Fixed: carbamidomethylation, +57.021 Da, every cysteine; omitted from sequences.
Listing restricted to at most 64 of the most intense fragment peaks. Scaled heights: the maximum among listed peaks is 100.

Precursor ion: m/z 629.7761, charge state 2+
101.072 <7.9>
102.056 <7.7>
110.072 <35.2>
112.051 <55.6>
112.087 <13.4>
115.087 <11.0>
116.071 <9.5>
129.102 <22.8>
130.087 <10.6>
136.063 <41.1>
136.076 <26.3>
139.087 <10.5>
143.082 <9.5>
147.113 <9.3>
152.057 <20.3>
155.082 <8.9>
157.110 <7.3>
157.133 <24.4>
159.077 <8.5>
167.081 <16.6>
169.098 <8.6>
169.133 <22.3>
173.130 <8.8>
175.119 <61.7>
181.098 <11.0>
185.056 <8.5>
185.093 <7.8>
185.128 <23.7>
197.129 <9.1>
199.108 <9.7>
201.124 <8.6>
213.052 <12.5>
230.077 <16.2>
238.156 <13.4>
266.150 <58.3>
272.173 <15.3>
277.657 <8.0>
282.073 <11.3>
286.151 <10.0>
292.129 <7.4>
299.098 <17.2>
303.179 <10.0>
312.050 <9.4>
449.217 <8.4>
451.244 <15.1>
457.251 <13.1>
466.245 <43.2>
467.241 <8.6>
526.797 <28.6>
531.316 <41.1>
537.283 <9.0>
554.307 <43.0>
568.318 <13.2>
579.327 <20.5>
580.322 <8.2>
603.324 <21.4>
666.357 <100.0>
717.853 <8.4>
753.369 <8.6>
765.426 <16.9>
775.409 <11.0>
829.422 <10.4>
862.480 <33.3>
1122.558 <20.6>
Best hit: DNS[Phospho]PVSIYQR
Probability: 99%
Mods: phosphorylation on S3
Molecular formula: C50H80N15O21P
Calculated monoisotopic mass: 1257.5391 Da
Explained intensity: 34%
Protein match: DNA replication regulator Sld3 C-terminal domain-containing protein (NCU03072, Q7SDT8)
Position in protein: 1071-1080
Taxon: Neurospora crassa
Precursor neutral mass: 1257.538 Da
Residues whose order the peaks leave open: D1-N2
Annotation: imm. Q (101.072), imm. R-NH3 (112.087), imm. Y (136.076), y1-H2O (157.110), y1 (175.119), b2-NH3 (213.052), b2 (230.077), y2-NH3 (286.151), b3-H3PO4 (299.098), y2 (303.179), y3-NH3 (449.217), y3 (466.245), y4 (579.327), y5 (666.357), y6 (765.426), y7 (862.480)

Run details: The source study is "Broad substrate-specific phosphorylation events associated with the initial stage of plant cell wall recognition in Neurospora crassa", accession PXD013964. The material is from Neurospora crassa. Conditions of this sample: strain: FGSC 2489; genotype: wild type; medium: Vogel's salts, pre-grown on 2% sucrose; treatment: cellobiose; dose: 0.5%; time: 2 minute; extract: IMAC phosphopeptide enrichment. The proteins were cleaved with trypsin. The measurements were made on Q Exactive.